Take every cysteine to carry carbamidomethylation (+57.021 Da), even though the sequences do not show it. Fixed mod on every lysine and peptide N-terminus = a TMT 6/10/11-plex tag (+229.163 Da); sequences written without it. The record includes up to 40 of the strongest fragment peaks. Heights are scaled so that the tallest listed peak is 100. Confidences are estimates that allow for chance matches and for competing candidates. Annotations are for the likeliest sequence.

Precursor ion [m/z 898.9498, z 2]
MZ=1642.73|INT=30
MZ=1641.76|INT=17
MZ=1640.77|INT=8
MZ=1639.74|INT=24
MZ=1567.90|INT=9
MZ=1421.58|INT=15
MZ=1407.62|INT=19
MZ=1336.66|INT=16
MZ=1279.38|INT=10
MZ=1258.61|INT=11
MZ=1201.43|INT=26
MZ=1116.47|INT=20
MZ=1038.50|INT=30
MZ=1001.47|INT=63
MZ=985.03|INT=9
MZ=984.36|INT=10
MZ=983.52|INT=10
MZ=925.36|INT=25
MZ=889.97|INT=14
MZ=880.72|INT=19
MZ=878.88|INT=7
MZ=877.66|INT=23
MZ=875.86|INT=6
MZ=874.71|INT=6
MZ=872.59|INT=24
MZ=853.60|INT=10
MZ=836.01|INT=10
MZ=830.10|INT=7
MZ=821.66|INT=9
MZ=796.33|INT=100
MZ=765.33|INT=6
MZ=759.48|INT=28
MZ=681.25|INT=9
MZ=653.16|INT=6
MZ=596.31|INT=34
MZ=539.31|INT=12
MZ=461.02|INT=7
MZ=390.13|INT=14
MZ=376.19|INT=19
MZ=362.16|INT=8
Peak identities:
a1	362.16
y1	376.19
b1	390.13
b2	461.02
y2	539.31
y3	596.31
a4	653.16
b4	681.25
y4	759.48
b5	796.33
y5	872.59
precursor-H2O 2+	889.97
b6	925.36
y6-H2O	983.52
y6	1001.47
b7	1038.50
y7	1116.47
b8	1201.43
b9	1258.61
y9	1336.66
y10	1407.62
b10	1421.58
Proposed peptide: CAGYDELYGYK
Probability correct: 0.99
Modified residues: only the fixed ones | Chemical formula: C76[13C]8H123N15[15N]2O24S | Calculated monoisotopic mass: 1795.8857 Da | Precursor mass error: -0.3 ppm | Matched intensity: 70% | Cleavages seen: 9 of 10 | Organism: Saccharomyces cerevisiae | Measured neutral mass: 1795.885 Da | Order not fixed by the main ion series: G3-Y4

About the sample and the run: The sample was prepared from Saccharomyces cerevisiae. Sample conditions: run type: fraction series; method: TMT 2-plex, multinotch SPS-MS3, Orbitrap Fusion; fraction: super-fraction 12. Fragment m/z values are accurate only to about 0.5.